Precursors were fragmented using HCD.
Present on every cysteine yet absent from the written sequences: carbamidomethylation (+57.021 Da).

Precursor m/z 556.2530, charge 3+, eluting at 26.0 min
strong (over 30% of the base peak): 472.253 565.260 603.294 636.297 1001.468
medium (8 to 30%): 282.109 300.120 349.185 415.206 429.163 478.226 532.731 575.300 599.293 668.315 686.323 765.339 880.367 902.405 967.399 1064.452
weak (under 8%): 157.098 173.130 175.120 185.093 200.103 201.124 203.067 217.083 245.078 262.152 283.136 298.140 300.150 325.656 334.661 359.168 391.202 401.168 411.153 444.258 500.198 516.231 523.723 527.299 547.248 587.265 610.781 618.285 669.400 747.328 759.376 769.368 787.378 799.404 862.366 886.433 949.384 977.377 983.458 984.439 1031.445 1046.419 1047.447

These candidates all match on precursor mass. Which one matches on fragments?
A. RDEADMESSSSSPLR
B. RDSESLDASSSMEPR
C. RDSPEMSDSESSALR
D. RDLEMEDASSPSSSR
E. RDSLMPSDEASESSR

E, i.e. RDSLMPSDEASESSR. Compare the matched b and y ions: 1 for A, 2 for B, 2 for C, 4 for D and 19 for E.

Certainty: 99%
Interpreted peaks:
m/z 175.120: y1 +R
m/z 262.152: y2 +S
m/z 349.185: y3 +S
m/z 478.226: y4 +E
m/z 565.260: y5 +S
m/z 283.136: y5^2+
m/z 636.297: y6 +A
m/z 765.339: y7 +E
m/z 880.367: y8 +D
m/z 967.399: y9 +S
m/z 1064.452: y10 +P
m/z 532.731: y10^2+
m/z 359.168: b3 +RDS
m/z 472.253: b4 +L
m/z 603.294: b5 +M
m/z 787.378: b7 +PS
m/z 902.405: b8 +D
m/z 1031.445: b9 +E
m/z 516.231: b9^2+
m/z 547.248: y5-18
m/z 618.285: y6-18
m/z 747.328: y7-18
m/z 949.384: y9-18
m/z 523.723: y10-18^2+
m/z 769.368: b7-18
m/z 444.258: a4
m/z 575.300: a5
m/z 157.098: internal PS-28
m/z 173.130: internal SL-28
m/z 185.093: internal PS
m/z 201.124: internal SL
m/z 203.067: internal DS
m/z 217.083: internal SE
m/z 245.078: internal DE
m/z 282.109: internal PSD-18
m/z 300.120: internal PSD
m/z 429.163: internal PSDE
m/z 500.198: internal PSDEA